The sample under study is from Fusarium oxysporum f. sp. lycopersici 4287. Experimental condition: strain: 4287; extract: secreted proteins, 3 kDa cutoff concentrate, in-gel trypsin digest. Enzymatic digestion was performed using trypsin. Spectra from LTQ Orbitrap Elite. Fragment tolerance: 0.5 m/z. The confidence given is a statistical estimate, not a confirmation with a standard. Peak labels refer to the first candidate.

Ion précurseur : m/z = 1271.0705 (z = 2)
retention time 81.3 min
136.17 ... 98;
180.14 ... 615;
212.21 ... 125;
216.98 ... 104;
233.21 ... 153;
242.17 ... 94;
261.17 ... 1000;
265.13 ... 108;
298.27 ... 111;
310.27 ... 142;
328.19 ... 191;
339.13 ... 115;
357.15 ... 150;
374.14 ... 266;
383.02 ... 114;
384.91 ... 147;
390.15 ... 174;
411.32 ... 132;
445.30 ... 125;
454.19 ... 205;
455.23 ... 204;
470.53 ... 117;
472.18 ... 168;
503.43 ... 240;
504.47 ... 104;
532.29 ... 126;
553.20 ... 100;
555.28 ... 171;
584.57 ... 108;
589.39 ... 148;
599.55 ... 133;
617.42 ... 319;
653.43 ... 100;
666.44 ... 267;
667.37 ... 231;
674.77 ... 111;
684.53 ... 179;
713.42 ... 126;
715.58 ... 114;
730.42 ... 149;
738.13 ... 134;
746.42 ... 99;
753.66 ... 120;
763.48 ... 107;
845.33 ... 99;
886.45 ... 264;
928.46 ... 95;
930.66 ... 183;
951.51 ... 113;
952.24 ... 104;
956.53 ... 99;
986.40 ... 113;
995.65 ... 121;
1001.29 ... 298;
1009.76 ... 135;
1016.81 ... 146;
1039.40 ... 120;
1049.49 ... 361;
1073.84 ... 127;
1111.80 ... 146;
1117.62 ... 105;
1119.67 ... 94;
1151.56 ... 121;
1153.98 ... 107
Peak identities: 310.27 y(2) | 454.19 y(4) | 555.28 y(5) | 684.53 y(6) | 886.45 y(8) | 1049.49 y(9) | 261.17 b(2) | 374.14 b(3) | 503.43 b(4) | 617.42 b(5) | 730.42 b(6) | 666.44 y(6)-H2O | 713.42 b(6)-NH3 | 995.65 b(9)-NH3 | 233.21 a(2) | 589.39 a(5) | 136.17 immonium Y | 504.47 b(4) 13C
Sequence: IM[Oxidation]IENLNPAESYTYSDETGSYK
Match probability: 0.99
Modified residues: oxidation on M2
Calculated monoisotopic mass: 2540.1265 Da
Error: -0.0 ppm
Cleavages seen: 11 of 21
Protein: Crh-like protein (FOXG_11947, A0A0J9VMF0)
Residues: 242-263
Organism: Fusarium oxysporum
Measured neutral mass: 2540.126 Da